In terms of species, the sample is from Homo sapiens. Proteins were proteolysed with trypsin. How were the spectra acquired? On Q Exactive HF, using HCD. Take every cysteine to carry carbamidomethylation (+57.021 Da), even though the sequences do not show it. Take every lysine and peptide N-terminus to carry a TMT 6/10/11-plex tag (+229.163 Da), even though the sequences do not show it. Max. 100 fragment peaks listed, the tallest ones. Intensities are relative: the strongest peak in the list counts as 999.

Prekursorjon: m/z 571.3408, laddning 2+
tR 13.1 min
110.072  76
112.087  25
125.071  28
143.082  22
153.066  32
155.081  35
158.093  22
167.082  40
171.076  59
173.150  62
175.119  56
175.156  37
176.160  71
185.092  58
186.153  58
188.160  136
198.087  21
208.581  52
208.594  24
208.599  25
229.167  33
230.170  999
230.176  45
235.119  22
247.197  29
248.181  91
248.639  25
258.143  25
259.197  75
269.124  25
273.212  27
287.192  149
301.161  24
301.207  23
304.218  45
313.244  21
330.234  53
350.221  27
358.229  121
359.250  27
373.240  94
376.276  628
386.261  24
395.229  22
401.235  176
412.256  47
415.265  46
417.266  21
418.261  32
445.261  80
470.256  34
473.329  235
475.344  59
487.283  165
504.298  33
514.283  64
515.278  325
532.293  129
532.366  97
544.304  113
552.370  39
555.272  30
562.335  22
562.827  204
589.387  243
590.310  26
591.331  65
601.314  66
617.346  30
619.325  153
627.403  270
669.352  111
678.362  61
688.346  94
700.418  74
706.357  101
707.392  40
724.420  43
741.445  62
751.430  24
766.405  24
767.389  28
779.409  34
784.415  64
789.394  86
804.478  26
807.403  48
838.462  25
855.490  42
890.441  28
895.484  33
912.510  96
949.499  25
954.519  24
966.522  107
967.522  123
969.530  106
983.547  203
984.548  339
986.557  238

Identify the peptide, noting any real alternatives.
- GNNGPPK (highly likely)

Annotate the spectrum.
230.170	intact tag
259.197	a1
269.124	int NGP
287.192	b1
359.250	y1-17
373.240	a2
376.276	y1
401.235	b2
473.329	y2
487.283	a3
515.278	b3
552.370	y3-18
555.272	b4-17
562.335	precursor-18(2+)
562.827	precursor-17(2+)
627.403	y4
669.352	b5
724.420	y5-17
741.445	y5
766.405	b6
838.462	y6-17
855.490	y6

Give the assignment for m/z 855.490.
The peak at m/z 855.490 is y6: the last 6 residues (NNGPPK), charge 1+.

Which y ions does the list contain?
y1, y2, y4, y5 and y6.

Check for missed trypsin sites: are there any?
Count: 0.

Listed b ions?
b1, b2, b3, b5 and b6.